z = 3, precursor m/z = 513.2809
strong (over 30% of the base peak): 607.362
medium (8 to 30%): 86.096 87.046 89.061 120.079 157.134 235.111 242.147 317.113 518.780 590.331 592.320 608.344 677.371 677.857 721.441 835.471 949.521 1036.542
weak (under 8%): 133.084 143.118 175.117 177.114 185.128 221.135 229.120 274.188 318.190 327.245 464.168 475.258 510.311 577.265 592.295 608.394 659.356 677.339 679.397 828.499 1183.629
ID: ALGLFSNDIPHVVR - 0.99
Mods: none
Formula: C70H112N20O19
Mass error: -13.2 ppm
Intensity explained: 66%
Bond coverage: 10 of 13
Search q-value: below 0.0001
Organism: Homo sapiens
Peak labels: 86.096 [immonium L/I], 120.079 [immonium F], 157.134 [a2+], 175.117 [y1+], 185.128 [b2+], 229.120 [int(DI)], 242.147 [b3+], 274.188 [y2+], 475.258 [y8++], 510.311 [y4+], 518.780 [y9++], 590.331 [y5-NH3+], 592.320 [y10++], 607.362 [y5+], 677.371 [y12++], 835.471 [y7+], 949.521 [y8+], 1036.542 [y9+], 1183.629 [y10+]

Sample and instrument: Origin (species): Homo sapiens. Conditions of this sample: strain: 201B7 induced pluripotent stem cell line (passage 32); material: cell lysate tryptic digest. Digestion was done with trypsin. Instrument of acquisition: TripleTOF 5600.